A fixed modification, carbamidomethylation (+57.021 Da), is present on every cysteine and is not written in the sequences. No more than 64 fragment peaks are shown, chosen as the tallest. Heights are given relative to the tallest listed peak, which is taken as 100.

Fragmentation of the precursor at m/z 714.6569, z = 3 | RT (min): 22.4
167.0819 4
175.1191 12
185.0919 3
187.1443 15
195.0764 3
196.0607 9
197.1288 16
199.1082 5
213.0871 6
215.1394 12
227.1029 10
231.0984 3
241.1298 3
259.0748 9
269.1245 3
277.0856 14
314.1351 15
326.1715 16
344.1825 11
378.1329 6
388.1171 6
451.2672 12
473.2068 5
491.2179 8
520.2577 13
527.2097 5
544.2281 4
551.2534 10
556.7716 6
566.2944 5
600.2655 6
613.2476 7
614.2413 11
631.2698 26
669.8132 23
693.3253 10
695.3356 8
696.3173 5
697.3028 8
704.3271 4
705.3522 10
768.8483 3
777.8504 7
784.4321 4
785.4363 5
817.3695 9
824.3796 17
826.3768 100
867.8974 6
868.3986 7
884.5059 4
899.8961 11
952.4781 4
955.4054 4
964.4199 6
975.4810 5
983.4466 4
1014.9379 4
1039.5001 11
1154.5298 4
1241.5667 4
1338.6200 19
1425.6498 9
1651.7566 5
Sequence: LTEM[Oxidation]PESPSDSKEEDLYR
Chance of being right: 0.99
PTMs: oxidation on M4
Calculated monoisotopic mass: 2140.9470 Da
Mass error: +0.9 ppm
Matched intensity: 79%
Bond coverage: 16 of 17
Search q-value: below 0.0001
Taxon: Photorhabdus laumondii
Observed mass: 2140.949 Da
Explained peaks: 175.1191 y1 | 451.2672 y3 | 566.2944 y4 | 695.3356 y5 | 824.3796 y6 | 952.4781 y7 | 1039.5001 y8 | 520.2577 y8^2+ | 1154.5298 y9 | 1241.5667 y10 | 1338.6200 y11 | 669.8132 y11^2+ | 1425.6498 y12 | 777.8504 y13^2+ | 1651.7566 y14 | 826.3768 y14^2+ | 899.8961 y15^2+ | 600.2655 y15^3+ | 964.4199 y16^2+ | 1014.9379 y17^2+ | 215.1394 b2 | 344.1825 b3 | 491.2179 b4 | 704.3271 y12-H2O^2+ | 768.8483 y13-H2O^2+ | 817.3695 y14-H2O^2+ | 867.8974 y15-CH4SO^2+ | 955.4054 y16-H2O^2+ | 197.1288 b2-H2O | 326.1715 b3-H2O | 473.2068 b4-H2O | 187.1443 a2 | 693.3253 prec-CH4SO^3+ | 167.0819 int SP-H2O | 185.0919 int SP | 199.1082 int PE-CO | 213.0871 int TE-H2O | 227.1029 int PE | 231.0984 int TE | 259.0748 int EM[Oxidation]-H2O | 277.0856 int EM[Oxidation] | 314.1351 int PES | 378.1329 int TEM[Oxidation] | 613.2476 int PESPSD | 868.3986 y15-CH4SO^2+ iso1

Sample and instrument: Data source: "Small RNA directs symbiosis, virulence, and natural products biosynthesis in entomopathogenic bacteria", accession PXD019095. The sample under study is from Photorhabdus laumondii. The sample was digested using trypsin. Acquired on Q Exactive.